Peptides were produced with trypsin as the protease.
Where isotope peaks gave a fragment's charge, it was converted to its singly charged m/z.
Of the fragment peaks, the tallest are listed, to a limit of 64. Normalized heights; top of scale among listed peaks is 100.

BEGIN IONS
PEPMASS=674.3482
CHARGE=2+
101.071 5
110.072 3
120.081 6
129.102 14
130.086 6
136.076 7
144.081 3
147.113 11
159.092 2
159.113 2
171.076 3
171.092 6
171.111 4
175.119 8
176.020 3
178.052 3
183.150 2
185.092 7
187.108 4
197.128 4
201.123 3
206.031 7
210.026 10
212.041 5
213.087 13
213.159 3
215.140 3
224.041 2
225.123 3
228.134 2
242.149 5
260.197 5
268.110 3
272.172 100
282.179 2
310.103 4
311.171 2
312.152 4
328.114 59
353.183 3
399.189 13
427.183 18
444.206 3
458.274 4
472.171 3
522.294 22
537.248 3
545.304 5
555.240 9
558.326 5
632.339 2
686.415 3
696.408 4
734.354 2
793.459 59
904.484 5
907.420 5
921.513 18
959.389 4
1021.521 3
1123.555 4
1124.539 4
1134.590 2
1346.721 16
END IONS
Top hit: DPDVQPPVLDPR (prob. 99%)
PTMs: none; Formula: C59H94N16O20; Mass error: -0.9 ppm; Intensity explained: 63%; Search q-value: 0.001; Neutral mass: 1346.682 Da; Order taken from the database: D1-P2, P7-D10
Annotation:
- y1, 175.119
- y2, 272.172
- y6, 696.408
- y7, 793.459
- y8, 921.513
- b2, 213.087
- b3, 328.114
- b4, 427.183
- b5, 555.240
- y8-NH3, 904.484
- b3-H2O, 310.103
- a2, 185.092
- a4, 399.189
- internal PV, 197.128
- internal VL, 213.159
- internal VQ, 228.134
- internal PPVLD, 522.294
- immonium Q, 101.071